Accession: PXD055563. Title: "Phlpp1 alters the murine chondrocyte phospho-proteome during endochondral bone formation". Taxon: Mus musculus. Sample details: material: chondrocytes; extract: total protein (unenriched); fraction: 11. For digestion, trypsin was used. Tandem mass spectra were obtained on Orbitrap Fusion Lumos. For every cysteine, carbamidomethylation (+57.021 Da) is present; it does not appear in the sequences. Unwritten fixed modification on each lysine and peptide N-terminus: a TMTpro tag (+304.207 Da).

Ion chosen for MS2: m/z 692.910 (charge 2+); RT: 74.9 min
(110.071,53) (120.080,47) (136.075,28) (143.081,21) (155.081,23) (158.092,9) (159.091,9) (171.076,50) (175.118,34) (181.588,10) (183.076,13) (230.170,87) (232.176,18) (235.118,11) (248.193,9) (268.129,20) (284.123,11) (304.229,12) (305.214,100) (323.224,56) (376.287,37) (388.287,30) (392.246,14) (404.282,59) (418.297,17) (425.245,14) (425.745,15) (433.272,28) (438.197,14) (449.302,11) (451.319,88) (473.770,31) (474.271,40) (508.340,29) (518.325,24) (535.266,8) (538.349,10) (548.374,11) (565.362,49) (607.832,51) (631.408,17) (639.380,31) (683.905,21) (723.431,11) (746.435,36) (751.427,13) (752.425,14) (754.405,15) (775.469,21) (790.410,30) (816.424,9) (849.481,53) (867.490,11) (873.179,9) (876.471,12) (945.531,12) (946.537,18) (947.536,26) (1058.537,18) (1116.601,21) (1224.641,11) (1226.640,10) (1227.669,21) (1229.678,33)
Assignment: VNLDMGK (99%)
Modified residues: only the fixed ones | Formula: C48[13C]14H107N11[15N]4O17S | Monoisotopic mass: 1383.8041 Da | Share of listed intensity explained: 32% | Cleavages seen: 6 of 6 | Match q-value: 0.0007 | Order not fixed by the main ion series: none
Fragment assignments:
cleaved tag	305.214
y1	451.319
b1	404.282
y5-H2O	849.481
a1	376.287
b4	746.435
y3	639.380
y2	508.340
b2	518.325
prec-H2O++	683.905
b3	631.408
y4	754.405
y5-H2O++	425.245
y5	867.490